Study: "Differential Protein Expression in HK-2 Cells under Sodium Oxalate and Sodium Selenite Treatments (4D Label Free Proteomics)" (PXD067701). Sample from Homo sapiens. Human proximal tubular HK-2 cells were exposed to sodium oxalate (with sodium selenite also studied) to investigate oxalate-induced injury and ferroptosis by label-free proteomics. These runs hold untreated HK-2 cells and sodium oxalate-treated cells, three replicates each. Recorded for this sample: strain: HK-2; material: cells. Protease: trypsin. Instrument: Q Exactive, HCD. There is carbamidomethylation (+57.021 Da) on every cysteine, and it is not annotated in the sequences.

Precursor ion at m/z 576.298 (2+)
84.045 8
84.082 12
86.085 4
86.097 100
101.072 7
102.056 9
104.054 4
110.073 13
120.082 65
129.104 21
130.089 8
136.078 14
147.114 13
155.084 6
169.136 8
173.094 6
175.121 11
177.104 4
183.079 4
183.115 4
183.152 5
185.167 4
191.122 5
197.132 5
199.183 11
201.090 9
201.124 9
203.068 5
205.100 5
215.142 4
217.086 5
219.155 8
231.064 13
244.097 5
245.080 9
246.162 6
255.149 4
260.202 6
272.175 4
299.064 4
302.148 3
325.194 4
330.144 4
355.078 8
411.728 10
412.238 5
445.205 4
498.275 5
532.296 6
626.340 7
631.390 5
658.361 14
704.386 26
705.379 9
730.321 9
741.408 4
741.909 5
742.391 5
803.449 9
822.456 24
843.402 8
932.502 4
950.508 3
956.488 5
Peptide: DDVPVQGFFK
Confidence in the match: 0.99
Formula: C54H78N12O16
Theoretical neutral mass: 1150.5659 Da
Cleavages seen: 5 of 9
Source protein: Protein RRP5 homolog (PDCD11, Q14690)
Location: 369-378
Termini: one end was not made by the enzyme
Fragment assignments:
84.05 → imm Q-NH3
84.08 → imm K-NH3
101.07 → imm Q
120.08 → imm F
129.10 → y1-H2O
130.09 → y1-NH3
147.11 → y1
203.07 → a2
231.06 → b2
411.73 → y7++
498.28 → y4
626.34 → y5
822.46 → y7